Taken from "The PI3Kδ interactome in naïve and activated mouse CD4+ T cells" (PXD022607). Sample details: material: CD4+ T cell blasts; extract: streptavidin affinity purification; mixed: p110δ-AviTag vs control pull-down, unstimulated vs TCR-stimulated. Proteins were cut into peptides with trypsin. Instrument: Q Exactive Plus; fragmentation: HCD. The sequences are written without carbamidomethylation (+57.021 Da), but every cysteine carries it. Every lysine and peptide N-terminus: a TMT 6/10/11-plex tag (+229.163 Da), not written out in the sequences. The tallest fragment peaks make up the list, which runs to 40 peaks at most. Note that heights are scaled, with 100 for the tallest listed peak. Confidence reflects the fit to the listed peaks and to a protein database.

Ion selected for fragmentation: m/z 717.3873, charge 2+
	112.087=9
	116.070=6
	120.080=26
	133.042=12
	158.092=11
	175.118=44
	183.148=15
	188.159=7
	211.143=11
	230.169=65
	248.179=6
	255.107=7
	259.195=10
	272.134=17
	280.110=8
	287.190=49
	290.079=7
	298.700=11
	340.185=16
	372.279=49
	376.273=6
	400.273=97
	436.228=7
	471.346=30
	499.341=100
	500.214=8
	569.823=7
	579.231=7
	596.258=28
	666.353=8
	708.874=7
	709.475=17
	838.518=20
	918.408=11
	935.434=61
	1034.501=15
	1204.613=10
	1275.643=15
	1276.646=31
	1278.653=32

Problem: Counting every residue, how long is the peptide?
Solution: Its length is 10 residues.

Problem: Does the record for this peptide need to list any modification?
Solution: None.

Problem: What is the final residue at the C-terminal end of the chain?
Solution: Arginine, i.e. R.

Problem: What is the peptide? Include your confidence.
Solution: {"GLVPIECFNR": "99%"}

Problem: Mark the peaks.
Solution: y1 (175.118) | y3 (436.228) | y4 (596.258) | y7 (935.434) | y8 (1034.501) | b1 (287.190) | b2 (400.273) | b3 (499.341) | b5 (709.475) | b6 (838.518) | y1-NH3 (158.092) | y2-NH3 (272.134) | y4-NH3 (579.231) | y7-NH3 (918.408) | a1 (259.195) | a2 (372.279) | a3 (471.346) | parent-NH3(2+) (708.874) | PI-CO internal (183.148) | PI internal (211.143) | EC internal (290.079) | PIE internal (340.185) | PIEC internal (500.214) | imm(R-NH3) (112.087) | imm(F) (120.080) | imm(C(cam)) (133.042) | whole tag (230.169)

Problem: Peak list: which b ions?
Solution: b1, b2, b3, b5 and b6.

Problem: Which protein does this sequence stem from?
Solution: Structural maintenance of chromosomes flexible hinge domain-containing protein 1 (Smchd1, Q6P5D8), residues 499 to 508.

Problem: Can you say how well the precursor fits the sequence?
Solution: By calculation the m/z is 717.3923, which means an error of -6.9 ppm.

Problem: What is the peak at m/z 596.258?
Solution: m/z 596.258 represents y4, namely the last 4 residues (CFNR), charge 1+.